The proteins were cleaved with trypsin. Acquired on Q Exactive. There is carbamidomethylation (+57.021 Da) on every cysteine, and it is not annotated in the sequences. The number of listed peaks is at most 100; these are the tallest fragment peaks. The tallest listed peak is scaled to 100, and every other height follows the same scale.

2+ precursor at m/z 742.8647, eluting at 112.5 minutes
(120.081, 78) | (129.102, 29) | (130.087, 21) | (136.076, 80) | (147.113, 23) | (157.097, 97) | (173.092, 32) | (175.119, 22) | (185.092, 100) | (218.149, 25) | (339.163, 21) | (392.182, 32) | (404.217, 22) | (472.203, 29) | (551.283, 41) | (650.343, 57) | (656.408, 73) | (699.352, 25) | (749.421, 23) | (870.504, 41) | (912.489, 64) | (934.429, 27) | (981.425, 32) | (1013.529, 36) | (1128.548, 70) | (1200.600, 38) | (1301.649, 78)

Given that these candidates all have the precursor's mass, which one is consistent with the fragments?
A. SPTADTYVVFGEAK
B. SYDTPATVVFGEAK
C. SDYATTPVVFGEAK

Option A: SPTADTYVVFGEAK.

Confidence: confident
Fragment matches:
147.11: y1+
218.15: y2+
404.22: y4+
551.28: y5+
650.34: y6+
749.42: y7+
912.49: y8+
1013.53: y9+
1128.55: y10+
699.35: y13++
185.09: b2+
472.20: b5+
129.10: y1-H2O+
130.09: y1-NH3+
339.16: b4-H2O+
157.10: a2+
173.09: int. TA
120.08: immonium F
136.08: immonium Y